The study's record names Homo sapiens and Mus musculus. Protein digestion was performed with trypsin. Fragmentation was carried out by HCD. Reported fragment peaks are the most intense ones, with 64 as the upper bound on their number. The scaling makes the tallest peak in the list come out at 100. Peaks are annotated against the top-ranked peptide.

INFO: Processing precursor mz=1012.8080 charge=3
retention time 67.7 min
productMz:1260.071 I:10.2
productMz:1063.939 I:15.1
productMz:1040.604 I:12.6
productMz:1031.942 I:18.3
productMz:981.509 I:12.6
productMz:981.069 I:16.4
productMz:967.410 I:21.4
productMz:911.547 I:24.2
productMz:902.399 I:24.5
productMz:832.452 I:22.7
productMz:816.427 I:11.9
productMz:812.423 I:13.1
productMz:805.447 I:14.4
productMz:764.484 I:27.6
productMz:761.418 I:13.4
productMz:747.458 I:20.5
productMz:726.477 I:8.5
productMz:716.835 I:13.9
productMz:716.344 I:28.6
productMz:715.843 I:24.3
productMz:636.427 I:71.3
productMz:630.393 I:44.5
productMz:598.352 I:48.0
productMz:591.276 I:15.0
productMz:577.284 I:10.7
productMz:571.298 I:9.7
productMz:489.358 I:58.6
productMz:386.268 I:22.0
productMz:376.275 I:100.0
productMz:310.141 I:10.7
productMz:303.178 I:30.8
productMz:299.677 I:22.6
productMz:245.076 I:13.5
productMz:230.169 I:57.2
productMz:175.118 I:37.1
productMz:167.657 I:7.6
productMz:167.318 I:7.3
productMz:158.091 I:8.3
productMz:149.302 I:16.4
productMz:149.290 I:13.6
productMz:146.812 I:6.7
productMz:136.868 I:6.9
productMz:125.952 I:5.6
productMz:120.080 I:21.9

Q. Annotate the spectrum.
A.
376.275 y1 +K[+229.1629]
489.358 y2 +I
636.427 y3 +F
764.484 y4 +Q
911.547 y5 +F
1040.604 y6 +E
386.268 b1 +[+229.1629]-R
598.352 b3 +PD
299.677 b3^2
761.418 b4 +Y
832.452 b5 +A
747.458 y4-NH3
245.076 internal-DE
120.080 immonium F
230.169 cleaved tag

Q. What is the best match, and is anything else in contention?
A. [+229.1629]-RPDYAPM[+15.9949]ESSDEEDEEFQFIK[+229.1629]
Estimated probability: 0.99

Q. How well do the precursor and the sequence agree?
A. The deviation from the calculated m/z of 1012.8110 is -3.0 ppm.

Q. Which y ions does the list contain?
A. y1, y2, y3, y4, y5 and y6.